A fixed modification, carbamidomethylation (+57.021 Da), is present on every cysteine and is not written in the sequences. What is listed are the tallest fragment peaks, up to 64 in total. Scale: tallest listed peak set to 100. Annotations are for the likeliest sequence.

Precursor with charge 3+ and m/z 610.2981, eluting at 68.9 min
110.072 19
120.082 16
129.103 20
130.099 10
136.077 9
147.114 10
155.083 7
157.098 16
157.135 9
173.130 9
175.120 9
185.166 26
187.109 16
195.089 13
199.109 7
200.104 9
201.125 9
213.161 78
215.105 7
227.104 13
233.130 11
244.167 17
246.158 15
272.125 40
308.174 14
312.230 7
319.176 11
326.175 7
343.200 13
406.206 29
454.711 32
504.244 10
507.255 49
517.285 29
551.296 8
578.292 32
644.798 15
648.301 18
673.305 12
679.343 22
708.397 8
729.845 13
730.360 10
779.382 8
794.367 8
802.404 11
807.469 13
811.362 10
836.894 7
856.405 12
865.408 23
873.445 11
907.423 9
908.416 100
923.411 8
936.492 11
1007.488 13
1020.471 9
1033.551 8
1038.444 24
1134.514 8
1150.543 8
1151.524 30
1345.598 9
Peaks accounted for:
110.072  imm(H)
129.103  a2
157.098  b2
175.120  y1
185.166  int(VL-28)
187.109  int(DV-28)
195.089  int(GH)
213.161  int(VL)
215.105  int(DV)
272.125  b3
308.174  int(LGH)
319.176  y3
406.206  y4
507.255  y5
578.292  y6
644.798  y12(2+)
673.305  y13(2+)
679.343  y7
729.845  y14(2+)
779.382  y15(2+)
794.367  y8
836.894  y16(2+)
856.405  y17-18(2+)
865.408  y17(2+)
923.411  y9
1038.444  y10
1150.543  b11
1151.524  y11
1345.598  y13
Hits: {"VGDVLGHLDEDTATSSGR": "very high"}
Chemical formula: C74H121N23O31; Monoisotopic mass: 1827.8599 Da; Explained intensity: 54%; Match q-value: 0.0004

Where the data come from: The peptides come from proteins digested with trypsin. Which fragmentation method? HCD.